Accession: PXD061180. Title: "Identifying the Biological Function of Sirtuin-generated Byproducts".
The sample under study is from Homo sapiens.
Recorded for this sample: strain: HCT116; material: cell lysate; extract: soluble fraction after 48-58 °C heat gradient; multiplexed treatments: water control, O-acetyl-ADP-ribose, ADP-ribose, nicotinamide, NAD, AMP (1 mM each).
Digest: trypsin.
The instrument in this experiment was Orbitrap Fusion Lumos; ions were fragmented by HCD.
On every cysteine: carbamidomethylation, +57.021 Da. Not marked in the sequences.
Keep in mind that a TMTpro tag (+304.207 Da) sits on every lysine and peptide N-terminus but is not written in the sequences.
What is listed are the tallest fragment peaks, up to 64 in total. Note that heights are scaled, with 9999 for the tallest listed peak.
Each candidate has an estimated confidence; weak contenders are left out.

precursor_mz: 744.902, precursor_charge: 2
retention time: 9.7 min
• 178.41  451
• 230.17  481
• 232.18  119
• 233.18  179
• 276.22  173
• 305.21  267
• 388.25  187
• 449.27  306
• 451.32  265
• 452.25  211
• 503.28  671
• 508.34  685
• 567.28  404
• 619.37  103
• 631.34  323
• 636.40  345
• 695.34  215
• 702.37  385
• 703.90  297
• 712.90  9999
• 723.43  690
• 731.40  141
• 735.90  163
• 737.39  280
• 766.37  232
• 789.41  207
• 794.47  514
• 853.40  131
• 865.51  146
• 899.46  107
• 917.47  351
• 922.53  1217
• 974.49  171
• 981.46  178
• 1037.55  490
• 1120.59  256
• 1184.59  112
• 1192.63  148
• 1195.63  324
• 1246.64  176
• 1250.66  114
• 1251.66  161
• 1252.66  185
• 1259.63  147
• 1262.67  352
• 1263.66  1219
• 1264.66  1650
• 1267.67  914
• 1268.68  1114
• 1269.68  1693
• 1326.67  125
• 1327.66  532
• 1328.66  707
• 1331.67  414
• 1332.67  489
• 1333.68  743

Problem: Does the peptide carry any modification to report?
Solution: Yes, list oxidation on M1.

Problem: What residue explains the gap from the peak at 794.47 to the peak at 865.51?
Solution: Gap: 71.04 | Match: alanine (A) | Residue mass: 71.04

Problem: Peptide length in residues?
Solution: Residues: 9.

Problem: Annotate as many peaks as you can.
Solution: 712.90 [p-CH4SO++]; 922.53 [y7]; 723.43 [y4]; 508.34 [y2]; 503.28 [b2-CH4SO]; 794.47 [y5]; 1037.55 [y8]; 567.28 [b2]; 702.37 [b5-CH4SO]; 917.47 [b7-CH4SO]; 636.40 [y3]; 631.34 [b4-CH4SO]; 305.21 [tag ion]; 451.32 [y1]; 766.37 [b5]; 695.34 [b4]; 452.25 [b1]; 789.41 [b6-CH4SO]; 981.46 [b7]; 974.49 [b8-CH4SO]; 735.90 [p-H2O++]; 865.51 [y6]; 853.40 [b6]; 619.37 [y3-NH3]

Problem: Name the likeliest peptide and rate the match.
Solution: M(+15.99)DGAASQGK [secure]

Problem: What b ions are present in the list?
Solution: b1, b2, b4, b5, b6 and b7.

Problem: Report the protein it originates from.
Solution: GTP-binding protein Rheb (RHEB, Q15382), residues 170 to 178.

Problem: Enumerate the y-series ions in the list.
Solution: y1, y2, y3, y4, y5, y6, y7 and y8.